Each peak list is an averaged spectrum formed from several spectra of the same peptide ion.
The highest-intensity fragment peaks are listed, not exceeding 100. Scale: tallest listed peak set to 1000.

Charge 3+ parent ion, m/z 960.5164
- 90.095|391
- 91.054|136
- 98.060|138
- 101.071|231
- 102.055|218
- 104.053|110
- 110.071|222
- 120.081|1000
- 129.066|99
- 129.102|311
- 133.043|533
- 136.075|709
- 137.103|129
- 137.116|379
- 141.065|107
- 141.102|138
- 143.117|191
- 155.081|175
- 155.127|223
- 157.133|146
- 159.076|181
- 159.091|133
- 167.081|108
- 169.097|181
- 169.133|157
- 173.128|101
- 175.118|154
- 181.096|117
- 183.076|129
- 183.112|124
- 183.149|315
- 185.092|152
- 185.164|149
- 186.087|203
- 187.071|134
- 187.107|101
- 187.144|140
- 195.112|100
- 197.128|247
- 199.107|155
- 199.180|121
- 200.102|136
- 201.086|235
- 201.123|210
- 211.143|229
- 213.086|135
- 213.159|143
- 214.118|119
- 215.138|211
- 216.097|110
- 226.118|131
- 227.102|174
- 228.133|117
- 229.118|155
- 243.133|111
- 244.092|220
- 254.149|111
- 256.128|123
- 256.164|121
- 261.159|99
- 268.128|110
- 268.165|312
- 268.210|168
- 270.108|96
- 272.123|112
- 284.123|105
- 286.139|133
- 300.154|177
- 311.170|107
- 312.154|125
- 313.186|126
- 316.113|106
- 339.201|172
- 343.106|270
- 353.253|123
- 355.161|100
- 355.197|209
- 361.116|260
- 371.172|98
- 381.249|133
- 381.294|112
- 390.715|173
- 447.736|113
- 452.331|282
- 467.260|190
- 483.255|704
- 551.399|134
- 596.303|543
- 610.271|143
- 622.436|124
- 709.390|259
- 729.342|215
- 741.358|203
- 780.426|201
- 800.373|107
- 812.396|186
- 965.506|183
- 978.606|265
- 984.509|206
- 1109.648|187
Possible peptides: {"EAC[Carbamidomethyl]PLGLAPTSSTTATLVMGDALAVALLK[Label:13C(6)15N(2)]": "fairly confident, 90%"}
Modified residues: carbamidomethylation on C3 and a heavy SILAC label on K29
Calculated mass: 2878.5275 Da
Intensity explained: 21%
Bond coverage: 12 of 28
From protein: Arabinose 5-phosphate isomerase KdsD (kdsD, P45395)
Organism: Escherichia coli
Order taken from the database: E1-A2, P4-L7, P9-V18, G20-L23
Labelled peaks:
- 102.06: a1
- 104.05: imm M
- 133.04: imm C(cam)
- 137.12: y1-H2O
- 155.13: y1
- 183.08: b2-H2O
- 201.09: b2
- 268.21: y2
- 343.11: b3-H2O
- 361.12: b3
- 381.29: y3
- 452.33: y4
- 551.40: y5
- 622.44: y6
- 741.36: b7
- 812.40: b8
- 978.61: y10
- 1109.65: y11

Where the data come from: The analysed material came from Escherichia coli. Fragmentation method: HCD.